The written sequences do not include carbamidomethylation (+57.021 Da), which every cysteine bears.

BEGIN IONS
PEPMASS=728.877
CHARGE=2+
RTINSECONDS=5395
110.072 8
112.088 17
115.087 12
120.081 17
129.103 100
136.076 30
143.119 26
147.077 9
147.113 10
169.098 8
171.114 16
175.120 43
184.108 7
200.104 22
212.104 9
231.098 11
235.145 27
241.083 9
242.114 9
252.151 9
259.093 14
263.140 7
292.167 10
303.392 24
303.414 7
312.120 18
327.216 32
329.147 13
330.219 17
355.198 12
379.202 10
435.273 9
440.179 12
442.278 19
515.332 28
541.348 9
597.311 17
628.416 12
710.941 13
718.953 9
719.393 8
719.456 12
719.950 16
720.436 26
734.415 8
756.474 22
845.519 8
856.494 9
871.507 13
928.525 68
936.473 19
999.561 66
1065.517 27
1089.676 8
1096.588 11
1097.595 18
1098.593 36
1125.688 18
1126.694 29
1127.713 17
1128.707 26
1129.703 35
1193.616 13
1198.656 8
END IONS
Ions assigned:
m/z 175.12: y1 +R
m/z 515.33: y5
m/z 628.42: y6 +L
m/z 756.47: y7 +Q
m/z 871.51: y8 +D
m/z 928.53: y9 +G
m/z 999.56: y10 +A
m/z 1198.66: y12 +AQ
m/z 259.09: b2 +EE
m/z 241.08: b2-H2O
m/z 312.12: b3-H2O
m/z 440.18: b4-H2O
m/z 231.10: a2
m/z 329.15: internal-EAQ
m/z 112.09: imm. R-NH3
Peptide: EEAQAGDQLGALVR
Chance of being right: 0.99
Mods: none; Molecular formula: C60H101N19O23; Calculated mass: 1455.7318 Da; Explained intensity: 29%; Bond coverage: 8 of 13; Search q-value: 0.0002; Specificity: one end was not made by the enzyme

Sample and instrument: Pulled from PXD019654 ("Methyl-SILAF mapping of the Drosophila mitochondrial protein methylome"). Sample source (organism): Drosophila melanogaster. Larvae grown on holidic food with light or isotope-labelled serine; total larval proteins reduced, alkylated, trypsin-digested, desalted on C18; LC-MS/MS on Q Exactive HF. The proteins were cleaved with trypsin. Fragment ions were generated by HCD.